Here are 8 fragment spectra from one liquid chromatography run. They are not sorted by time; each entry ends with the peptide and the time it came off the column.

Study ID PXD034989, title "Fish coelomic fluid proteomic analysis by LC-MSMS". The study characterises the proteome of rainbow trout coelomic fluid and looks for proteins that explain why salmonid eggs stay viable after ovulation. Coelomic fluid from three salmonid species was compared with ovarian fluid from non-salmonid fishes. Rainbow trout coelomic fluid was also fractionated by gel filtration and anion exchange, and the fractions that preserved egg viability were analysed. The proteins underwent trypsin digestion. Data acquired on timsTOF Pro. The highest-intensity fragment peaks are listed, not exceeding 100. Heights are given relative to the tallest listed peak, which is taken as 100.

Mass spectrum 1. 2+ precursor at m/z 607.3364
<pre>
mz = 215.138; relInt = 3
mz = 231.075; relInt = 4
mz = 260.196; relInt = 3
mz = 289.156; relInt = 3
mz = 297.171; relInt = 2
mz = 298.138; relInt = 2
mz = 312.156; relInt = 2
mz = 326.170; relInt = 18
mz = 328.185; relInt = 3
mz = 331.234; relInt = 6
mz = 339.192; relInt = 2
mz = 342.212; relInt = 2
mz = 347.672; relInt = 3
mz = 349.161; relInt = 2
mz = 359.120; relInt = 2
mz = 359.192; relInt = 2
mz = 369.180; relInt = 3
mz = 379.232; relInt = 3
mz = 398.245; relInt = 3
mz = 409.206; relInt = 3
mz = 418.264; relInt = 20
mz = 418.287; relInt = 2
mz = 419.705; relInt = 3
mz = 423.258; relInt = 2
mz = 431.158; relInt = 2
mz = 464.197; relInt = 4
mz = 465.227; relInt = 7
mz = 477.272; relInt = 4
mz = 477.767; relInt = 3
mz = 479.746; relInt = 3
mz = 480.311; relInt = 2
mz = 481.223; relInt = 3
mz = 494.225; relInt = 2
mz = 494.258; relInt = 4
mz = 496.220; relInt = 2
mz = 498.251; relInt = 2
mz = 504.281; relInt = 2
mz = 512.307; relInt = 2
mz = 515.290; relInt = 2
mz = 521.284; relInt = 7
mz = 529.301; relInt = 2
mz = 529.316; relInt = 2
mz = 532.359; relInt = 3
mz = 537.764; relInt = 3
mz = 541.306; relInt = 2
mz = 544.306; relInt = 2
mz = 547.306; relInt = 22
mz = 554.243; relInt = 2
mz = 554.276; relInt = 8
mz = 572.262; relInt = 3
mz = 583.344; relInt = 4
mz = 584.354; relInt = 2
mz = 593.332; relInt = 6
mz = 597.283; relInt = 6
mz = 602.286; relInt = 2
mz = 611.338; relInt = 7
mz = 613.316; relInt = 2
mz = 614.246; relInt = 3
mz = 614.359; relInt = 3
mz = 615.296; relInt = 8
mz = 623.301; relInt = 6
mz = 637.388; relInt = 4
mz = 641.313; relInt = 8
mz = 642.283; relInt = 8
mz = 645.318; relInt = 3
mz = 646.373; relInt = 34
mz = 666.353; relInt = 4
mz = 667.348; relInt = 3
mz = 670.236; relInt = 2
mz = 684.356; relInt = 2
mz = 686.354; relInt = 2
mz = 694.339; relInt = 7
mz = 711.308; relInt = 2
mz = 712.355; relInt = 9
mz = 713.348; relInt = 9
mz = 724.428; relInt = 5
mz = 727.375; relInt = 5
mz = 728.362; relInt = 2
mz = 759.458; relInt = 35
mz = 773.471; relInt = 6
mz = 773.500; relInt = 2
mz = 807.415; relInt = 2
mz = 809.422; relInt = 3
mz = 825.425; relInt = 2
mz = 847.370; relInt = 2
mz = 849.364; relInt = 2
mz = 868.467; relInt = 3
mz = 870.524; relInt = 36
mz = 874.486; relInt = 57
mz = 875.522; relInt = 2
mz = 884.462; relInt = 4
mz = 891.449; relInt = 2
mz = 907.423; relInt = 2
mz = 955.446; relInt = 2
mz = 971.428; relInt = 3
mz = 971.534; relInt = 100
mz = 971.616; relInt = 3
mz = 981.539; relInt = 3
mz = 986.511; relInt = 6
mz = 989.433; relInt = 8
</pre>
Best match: ELPDLVESALK
ID confidence: 99%
Peak assignments: y9 971.534; y8 874.486; y7 759.458; y6 646.373; y5 547.306; y4 418.264; int LPD 326.170; int PDLVE 554.276; int PDLVES 641.313; y3 331.234; y9-H2O^2+ 477.272; int DLV 328.185; a2 215.138; y2 260.196; y5-H2O 529.301
Elution time: 72.0 minutes

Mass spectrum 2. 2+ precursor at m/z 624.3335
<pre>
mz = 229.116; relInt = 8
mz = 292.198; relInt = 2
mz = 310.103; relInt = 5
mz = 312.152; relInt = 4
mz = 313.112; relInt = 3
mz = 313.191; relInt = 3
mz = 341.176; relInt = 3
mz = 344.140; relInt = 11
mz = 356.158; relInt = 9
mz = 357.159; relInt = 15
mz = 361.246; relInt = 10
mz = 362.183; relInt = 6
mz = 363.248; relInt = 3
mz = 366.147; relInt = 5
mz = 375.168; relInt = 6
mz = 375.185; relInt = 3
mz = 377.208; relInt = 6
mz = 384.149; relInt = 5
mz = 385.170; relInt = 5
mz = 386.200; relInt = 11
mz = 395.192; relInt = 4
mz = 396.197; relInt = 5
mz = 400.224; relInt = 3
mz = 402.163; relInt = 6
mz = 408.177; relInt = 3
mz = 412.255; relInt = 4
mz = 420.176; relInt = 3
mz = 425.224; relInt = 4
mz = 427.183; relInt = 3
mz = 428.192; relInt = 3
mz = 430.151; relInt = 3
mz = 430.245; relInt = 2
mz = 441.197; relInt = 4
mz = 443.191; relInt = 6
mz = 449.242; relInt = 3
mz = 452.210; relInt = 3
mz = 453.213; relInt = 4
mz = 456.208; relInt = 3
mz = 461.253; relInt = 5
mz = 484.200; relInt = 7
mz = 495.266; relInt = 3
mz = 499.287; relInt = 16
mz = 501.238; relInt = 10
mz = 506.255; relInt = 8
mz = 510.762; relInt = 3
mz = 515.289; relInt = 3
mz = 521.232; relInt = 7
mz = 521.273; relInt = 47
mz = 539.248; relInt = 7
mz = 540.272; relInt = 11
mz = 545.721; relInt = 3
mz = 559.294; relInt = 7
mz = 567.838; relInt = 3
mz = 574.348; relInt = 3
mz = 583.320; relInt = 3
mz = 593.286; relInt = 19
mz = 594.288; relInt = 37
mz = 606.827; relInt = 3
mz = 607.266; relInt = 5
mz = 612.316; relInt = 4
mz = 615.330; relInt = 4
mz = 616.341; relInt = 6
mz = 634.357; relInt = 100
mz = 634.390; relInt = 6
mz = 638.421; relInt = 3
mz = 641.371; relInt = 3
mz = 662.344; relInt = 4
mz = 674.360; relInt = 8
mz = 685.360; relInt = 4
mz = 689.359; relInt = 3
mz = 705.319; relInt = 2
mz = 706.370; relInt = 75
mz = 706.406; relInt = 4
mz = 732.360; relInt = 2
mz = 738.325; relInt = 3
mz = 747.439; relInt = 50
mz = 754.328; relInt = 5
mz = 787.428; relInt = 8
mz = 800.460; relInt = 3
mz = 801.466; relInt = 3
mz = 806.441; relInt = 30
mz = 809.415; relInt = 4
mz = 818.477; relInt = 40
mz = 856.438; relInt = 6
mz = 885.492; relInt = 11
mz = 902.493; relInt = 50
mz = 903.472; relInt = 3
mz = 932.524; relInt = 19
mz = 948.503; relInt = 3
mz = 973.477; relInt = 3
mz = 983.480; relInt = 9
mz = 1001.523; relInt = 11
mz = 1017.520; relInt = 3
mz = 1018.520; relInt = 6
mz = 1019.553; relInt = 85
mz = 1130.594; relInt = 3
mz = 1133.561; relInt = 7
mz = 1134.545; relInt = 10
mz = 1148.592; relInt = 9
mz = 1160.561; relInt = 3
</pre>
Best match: VESNAIIC[Carbamidomethyl]TIK
ID confidence: 99%
Peak assignments: y5 634.357; y9 1019.553; y6 747.439; y4 521.273; y7 818.477; y8 932.524; int IC[Carbamidomethyl]T-H2O 357.159; int SNAI 386.200; y3 361.246; y10 1148.592; b2 229.116; b5-NH3 484.200; int IC[Carbamidomethyl]T 375.168; y5-H2O 616.341; int ESNA 402.163; prec-H2O^2+ 615.330; int NAII 412.255; y7-H2O 800.460; y10-H2O 1130.594
Looks chimeric with: LDDPVISETTR (2+), giving b4 441.197; y4 506.255; y5 593.286; y6 706.370; y8 902.493; y9 1017.520
Elution time: 43.2 minutes

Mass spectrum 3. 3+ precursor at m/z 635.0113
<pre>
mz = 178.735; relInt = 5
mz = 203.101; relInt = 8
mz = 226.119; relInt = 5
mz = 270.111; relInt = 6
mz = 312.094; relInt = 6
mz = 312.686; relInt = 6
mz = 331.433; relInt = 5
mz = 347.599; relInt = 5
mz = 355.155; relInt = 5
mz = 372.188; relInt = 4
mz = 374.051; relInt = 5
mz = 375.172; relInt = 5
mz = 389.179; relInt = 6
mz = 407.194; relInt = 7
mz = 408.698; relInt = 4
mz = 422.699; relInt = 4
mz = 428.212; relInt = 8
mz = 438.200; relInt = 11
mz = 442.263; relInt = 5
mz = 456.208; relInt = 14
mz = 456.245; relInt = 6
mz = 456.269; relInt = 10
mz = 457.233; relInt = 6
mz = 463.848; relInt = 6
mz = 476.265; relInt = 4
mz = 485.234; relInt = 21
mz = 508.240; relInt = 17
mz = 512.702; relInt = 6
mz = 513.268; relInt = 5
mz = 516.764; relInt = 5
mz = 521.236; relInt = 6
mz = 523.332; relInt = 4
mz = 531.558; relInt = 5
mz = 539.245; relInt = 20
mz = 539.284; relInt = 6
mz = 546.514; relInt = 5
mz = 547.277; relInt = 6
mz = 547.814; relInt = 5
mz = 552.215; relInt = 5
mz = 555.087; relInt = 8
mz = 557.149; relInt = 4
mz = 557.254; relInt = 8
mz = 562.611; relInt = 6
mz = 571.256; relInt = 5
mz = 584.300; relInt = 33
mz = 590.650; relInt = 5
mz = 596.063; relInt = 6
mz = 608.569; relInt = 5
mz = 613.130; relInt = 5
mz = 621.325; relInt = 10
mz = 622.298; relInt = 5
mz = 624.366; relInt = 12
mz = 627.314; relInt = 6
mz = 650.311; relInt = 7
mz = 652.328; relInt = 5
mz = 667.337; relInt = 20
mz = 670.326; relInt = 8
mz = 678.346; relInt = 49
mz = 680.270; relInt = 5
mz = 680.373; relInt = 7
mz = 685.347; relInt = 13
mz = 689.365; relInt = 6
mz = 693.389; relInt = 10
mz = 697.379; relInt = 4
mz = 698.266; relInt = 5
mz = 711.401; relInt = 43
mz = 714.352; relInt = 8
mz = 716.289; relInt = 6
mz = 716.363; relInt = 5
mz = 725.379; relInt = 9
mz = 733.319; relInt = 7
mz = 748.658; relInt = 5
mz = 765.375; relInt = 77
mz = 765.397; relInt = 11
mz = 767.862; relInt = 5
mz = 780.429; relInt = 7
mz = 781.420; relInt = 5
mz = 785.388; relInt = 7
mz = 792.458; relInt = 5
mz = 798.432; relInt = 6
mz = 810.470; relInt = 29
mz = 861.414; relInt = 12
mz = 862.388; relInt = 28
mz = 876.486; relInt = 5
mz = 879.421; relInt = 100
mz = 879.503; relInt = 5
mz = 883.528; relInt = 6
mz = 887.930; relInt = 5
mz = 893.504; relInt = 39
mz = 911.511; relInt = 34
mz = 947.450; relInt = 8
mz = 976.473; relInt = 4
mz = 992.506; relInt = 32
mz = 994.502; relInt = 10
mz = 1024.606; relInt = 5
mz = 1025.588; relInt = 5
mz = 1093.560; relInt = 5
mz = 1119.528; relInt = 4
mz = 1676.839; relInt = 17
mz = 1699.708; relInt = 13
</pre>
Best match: LLKPGDSVTLNSGLTEMK
ID confidence: 99%
Peak assignments: y8 879.421; y7 765.375; y6 678.346; b7 711.401; b9-H2O 893.504; b9 911.511; y9 992.506; b8 810.470; y8-NH3 862.388; y4 508.240; y16 1676.839; int PGDSV 456.208; y8-H2O 861.414; b6 624.366; b7-H2O 693.389; y5 621.325; b9^2+ 456.269; int PGDSVT 557.254; y3 407.194; y3-H2O 389.179; y10^2+ 547.277; b6^2+ 312.686; y10 1093.560; b8-H2O 792.458; b10 1024.606; int LNSG 372.188
Elution time: 58.6 minutes

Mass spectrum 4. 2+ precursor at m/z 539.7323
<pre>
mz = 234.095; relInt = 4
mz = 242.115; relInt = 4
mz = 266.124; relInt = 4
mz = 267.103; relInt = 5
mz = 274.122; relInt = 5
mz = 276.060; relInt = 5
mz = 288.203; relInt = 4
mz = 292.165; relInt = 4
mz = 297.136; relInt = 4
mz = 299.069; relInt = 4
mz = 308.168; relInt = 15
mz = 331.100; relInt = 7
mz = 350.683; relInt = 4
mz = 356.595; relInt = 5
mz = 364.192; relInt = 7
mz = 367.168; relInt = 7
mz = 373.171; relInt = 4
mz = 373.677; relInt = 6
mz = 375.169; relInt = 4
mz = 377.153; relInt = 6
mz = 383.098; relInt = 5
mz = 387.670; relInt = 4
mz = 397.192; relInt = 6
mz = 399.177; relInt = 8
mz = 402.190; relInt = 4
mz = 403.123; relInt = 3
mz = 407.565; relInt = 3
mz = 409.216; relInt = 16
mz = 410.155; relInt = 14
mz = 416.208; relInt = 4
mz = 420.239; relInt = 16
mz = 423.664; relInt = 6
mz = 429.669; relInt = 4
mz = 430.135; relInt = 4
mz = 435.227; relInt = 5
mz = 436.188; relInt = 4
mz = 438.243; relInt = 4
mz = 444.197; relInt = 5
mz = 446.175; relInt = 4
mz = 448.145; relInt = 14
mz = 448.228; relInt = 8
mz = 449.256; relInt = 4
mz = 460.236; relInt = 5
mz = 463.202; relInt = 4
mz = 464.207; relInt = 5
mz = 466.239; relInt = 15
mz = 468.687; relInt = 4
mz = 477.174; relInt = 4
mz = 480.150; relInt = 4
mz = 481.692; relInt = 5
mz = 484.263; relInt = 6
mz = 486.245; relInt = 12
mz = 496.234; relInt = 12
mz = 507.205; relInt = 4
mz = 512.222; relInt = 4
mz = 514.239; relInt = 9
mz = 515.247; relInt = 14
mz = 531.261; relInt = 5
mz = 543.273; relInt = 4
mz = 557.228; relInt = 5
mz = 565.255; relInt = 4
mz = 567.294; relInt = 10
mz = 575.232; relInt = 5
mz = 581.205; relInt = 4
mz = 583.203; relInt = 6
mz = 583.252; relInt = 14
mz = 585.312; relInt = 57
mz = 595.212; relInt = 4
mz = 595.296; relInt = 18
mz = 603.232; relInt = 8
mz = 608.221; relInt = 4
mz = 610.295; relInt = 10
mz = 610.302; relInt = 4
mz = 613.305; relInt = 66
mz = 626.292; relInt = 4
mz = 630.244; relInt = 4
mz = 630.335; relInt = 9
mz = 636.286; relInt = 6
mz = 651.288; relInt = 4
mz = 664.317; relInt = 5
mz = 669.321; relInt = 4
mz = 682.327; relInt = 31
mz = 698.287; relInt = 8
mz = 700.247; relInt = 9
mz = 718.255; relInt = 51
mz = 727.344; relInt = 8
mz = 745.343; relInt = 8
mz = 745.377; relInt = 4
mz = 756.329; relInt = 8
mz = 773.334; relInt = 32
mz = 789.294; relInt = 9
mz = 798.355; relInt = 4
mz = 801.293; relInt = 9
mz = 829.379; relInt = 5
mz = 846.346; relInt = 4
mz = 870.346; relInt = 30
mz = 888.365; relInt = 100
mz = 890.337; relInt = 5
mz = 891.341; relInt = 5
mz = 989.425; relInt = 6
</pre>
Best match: VAHTGFC[Carbamidomethyl]DTA
ID confidence: 99%
Peak assignments: b8 888.365; b6 613.305; a6 585.312; b7 773.334; b8-H2O 870.346; b6-H2O 595.296; b4 409.216; b3 308.168; b5 466.239; y4-H2O 448.145; b5-H2O 448.228; a7 745.343; int AHTG 367.168; b9 989.425; y8-H2O isotope 891.341; y8-H2O 890.337; int GFC[Carbamidomethyl]D 480.150; a5 438.243; y5-H2O 595.212
Elution time: 16.2 minutes

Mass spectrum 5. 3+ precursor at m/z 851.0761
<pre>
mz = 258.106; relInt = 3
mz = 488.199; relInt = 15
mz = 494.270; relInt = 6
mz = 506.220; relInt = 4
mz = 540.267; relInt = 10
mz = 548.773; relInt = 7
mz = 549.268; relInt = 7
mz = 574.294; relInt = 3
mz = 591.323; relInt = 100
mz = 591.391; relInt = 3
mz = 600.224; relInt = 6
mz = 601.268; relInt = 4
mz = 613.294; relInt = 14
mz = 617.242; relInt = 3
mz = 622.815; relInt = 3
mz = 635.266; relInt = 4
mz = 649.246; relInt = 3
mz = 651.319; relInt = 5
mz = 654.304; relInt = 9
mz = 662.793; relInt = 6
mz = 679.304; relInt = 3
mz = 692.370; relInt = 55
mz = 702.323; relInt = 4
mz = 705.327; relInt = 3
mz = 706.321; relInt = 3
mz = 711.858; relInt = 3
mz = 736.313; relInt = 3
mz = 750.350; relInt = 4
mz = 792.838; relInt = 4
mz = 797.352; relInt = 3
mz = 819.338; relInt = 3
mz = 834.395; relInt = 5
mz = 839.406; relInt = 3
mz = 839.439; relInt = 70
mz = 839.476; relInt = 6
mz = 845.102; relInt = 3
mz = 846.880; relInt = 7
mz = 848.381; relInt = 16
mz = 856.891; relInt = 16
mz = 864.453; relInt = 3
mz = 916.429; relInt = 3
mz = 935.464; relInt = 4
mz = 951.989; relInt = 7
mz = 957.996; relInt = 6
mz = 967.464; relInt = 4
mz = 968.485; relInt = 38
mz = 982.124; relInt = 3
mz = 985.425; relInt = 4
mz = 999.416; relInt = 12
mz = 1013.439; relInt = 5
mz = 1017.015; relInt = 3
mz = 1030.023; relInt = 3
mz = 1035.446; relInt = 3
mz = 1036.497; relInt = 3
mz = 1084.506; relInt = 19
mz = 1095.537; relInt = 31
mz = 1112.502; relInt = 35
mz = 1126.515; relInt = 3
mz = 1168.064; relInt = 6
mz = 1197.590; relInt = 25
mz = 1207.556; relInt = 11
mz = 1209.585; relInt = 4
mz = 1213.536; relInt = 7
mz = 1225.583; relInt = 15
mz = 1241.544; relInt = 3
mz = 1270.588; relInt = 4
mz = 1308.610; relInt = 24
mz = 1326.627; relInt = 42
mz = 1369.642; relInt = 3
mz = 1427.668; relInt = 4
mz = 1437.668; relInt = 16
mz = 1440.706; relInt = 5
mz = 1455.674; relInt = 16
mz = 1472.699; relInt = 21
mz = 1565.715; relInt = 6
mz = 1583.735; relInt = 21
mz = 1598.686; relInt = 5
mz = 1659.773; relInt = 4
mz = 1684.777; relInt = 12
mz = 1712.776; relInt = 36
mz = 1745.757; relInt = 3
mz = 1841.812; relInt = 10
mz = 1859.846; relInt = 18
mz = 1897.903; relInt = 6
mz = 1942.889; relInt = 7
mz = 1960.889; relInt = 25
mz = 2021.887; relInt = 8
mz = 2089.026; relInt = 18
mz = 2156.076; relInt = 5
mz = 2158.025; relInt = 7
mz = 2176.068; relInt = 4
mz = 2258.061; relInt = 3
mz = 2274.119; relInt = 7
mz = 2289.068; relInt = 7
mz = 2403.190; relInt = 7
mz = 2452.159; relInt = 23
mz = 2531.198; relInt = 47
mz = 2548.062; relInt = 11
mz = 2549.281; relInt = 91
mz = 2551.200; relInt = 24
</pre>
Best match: VDM[Oxidation]TGEVHNLITEQEFTPGVYR
ID confidence: 99%
Peak assignments: y5 591.323; y7 839.439; y6 692.370; b12 1326.627; y8 968.485; b15 1712.776; b10 1112.502; y19^2+ 1095.537; a11 1197.590; b17 1960.889; prec 2551.200; b12-H2O 1308.610; b14 1583.735; a10 1084.506; b16 1859.846; y18 2089.026; b13 1455.674; b15^2+ 856.891; b13-H2O 1437.668; b15-NH3^2+ 848.381; int TEQE 488.199; b11 1225.583; b11^2+ 613.294; a15 1684.777; b9 999.416; b17-H2O 1942.889; y16^2+ 951.989; y9^2+ 548.773; y4 494.270; b14-H2O 1565.715; int QEFT 506.220; b6 649.246; y18-NH3^2+ 1036.497; int EQ 258.106; y5-NH3 574.294
Elution time: 69.3 minutes

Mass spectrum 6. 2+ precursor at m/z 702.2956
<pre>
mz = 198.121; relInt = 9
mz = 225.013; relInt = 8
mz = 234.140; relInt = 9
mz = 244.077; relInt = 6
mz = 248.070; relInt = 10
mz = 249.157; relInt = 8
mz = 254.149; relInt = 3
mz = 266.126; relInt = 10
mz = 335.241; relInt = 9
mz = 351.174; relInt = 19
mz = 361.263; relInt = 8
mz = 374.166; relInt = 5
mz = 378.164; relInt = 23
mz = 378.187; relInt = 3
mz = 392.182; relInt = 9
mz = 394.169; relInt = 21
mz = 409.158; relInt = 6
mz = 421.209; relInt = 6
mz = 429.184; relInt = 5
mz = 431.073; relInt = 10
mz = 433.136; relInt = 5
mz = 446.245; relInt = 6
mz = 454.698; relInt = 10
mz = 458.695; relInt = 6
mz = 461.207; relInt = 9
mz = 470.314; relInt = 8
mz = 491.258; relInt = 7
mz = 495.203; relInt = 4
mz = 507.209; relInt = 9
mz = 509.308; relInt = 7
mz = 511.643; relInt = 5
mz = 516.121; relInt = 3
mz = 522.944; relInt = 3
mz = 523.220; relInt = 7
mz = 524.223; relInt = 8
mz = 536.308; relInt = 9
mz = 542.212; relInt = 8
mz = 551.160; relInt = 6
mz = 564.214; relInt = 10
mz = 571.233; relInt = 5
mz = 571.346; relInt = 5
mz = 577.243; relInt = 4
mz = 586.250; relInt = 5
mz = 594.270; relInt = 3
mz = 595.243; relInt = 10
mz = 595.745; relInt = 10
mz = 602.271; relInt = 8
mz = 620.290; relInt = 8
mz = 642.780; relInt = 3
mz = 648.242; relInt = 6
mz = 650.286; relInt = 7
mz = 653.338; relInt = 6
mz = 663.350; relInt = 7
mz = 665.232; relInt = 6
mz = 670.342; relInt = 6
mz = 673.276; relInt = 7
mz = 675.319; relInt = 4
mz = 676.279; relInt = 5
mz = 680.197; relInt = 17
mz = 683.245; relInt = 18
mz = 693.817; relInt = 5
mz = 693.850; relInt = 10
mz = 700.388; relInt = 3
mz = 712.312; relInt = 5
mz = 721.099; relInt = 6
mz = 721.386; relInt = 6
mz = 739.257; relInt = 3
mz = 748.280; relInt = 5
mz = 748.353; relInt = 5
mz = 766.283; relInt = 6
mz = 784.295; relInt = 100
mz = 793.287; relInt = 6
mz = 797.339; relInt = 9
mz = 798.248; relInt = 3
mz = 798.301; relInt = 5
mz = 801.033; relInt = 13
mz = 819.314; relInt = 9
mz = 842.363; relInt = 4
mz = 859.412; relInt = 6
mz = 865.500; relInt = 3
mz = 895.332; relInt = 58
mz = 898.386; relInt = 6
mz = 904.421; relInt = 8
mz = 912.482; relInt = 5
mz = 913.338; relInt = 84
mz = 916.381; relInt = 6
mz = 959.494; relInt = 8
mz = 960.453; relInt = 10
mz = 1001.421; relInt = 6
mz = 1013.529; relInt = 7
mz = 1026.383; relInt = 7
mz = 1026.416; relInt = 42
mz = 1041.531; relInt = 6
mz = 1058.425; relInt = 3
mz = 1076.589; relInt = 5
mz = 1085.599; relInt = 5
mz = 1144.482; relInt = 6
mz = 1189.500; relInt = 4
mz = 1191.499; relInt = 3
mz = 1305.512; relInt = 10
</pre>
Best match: VDYLETC[Carbamidomethyl]EC[Carbamidomethyl]SK
ID confidence: 99%
Peak assignments: y6 784.295; y7 913.338; y7-H2O 895.332; y8 1026.416; b3 378.164; y3 394.169; y5 683.245; int C[Carbamidomethyl]S 248.070; y9^2+ 595.243; y9^2+ isotope 595.745; y2 234.140; int DYL 392.182; b5-H2O 602.271; b5 620.290; b4 491.258; y4 523.220; int TC[Carbamidomethyl]EC[Carbamidomethyl] 551.160; y5-H2O 665.232; y6-H2O 766.283; y9-H2O^2+ 586.250; y9 1189.500
Elution time: 29.9 minutes

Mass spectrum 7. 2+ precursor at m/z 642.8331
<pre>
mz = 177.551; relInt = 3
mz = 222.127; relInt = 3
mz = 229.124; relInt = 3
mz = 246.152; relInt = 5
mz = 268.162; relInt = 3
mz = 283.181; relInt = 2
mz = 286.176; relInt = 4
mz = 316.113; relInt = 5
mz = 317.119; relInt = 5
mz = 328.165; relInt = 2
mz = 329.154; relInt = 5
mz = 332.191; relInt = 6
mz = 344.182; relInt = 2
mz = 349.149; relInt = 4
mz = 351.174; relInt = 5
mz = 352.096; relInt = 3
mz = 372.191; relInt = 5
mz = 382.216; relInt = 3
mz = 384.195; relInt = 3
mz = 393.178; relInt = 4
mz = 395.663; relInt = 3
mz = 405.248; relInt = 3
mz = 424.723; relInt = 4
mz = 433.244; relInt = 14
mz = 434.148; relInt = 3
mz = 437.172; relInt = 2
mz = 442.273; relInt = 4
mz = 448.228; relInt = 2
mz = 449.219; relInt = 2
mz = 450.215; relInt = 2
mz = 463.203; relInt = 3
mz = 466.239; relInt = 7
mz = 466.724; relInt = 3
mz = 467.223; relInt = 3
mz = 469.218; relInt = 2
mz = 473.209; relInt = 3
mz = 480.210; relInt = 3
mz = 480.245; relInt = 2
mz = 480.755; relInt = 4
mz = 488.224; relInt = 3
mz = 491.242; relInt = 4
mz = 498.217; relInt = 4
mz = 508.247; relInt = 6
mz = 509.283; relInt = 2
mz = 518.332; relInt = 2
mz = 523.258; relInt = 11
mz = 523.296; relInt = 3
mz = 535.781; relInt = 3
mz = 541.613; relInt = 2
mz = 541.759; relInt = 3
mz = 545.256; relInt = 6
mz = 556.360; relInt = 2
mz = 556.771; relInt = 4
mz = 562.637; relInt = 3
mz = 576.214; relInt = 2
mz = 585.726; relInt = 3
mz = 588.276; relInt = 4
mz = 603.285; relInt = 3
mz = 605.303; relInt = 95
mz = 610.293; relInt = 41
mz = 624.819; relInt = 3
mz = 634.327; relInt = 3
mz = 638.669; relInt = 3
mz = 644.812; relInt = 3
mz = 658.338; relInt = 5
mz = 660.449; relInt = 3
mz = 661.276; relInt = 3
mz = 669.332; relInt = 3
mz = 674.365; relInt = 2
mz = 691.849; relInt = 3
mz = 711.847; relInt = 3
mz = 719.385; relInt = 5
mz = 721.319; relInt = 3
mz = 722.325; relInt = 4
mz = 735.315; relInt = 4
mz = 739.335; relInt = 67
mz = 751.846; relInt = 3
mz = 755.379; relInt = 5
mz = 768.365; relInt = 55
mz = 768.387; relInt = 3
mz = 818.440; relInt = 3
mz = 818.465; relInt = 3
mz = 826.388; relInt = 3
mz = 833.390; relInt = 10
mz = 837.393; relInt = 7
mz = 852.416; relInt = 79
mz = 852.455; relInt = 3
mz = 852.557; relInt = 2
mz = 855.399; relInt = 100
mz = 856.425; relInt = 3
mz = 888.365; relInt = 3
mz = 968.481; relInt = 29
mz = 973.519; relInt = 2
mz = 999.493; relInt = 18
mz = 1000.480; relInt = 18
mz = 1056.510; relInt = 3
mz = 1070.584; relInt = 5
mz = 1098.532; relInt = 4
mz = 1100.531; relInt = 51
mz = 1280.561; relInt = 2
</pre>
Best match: AITFLESGYQR
ID confidence: 99%
Peak assignments: y7 852.416; y6 739.335; y9 1100.531; y5 610.293; y8 999.493; b4 433.244; y4 523.258; y3 466.239; y8-H2O^2+ 491.242; b3 286.176; int GYQ 349.149; b3-H2O 268.162; y9-H2O^2+ 541.759; prec-NH3^2+ 634.327; a4 405.248; y6-H2O 721.319; y3-H2O 448.228; y3-NH3 449.219
Looks chimeric with: EGELSYPFDAR (2+), giving b3 316.113; y4 508.247; y5 605.303; y6 768.365; y7 855.399; y8 968.481
Elution time: 53.1 minutes

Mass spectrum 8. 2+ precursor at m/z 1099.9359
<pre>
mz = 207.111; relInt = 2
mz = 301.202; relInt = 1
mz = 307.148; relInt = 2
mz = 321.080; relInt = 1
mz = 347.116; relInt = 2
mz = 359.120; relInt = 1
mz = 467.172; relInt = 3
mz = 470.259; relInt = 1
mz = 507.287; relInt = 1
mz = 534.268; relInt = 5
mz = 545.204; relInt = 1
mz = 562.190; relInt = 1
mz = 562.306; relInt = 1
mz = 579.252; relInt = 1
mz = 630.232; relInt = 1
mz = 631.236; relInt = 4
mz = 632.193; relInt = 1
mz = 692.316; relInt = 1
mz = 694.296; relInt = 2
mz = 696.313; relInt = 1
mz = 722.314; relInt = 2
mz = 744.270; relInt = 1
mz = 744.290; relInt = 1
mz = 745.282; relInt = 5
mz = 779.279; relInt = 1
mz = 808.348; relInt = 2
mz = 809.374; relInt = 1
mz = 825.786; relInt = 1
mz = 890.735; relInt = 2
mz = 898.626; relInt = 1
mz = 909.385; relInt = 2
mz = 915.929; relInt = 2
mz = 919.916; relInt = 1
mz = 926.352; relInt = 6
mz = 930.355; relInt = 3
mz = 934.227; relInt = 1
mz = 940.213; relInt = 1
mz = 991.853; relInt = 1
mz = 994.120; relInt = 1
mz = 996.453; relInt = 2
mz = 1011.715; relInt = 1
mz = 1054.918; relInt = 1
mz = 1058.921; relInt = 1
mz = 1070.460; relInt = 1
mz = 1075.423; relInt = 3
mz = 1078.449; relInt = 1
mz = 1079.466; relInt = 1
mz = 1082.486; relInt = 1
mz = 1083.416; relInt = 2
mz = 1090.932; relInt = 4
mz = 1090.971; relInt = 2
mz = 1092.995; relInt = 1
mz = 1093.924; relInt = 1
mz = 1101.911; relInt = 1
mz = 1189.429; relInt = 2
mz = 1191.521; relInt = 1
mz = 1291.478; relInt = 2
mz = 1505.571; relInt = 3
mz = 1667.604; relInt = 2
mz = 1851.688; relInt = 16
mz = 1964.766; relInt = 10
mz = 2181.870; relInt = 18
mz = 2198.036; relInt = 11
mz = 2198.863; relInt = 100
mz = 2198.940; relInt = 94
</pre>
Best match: AYLWC[Carbamidomethyl]NTTDGSWNYC[Carbamidomethyl]C[Carbamidomethyl]K
ID confidence: 99%
Peak assignments: prec 2198.863; y14 1851.688; y15 1964.766; y14^2+ 926.352; b4 534.268; prec-H2O^2+ 1090.932; y3 467.172; y6 930.355; y12 1505.571; b7 909.385; y9 1189.429; b5 694.296; y2 307.148; b6 808.348; a2 207.111; y5 744.290; y4 630.232
Elution time: 67.5 minutes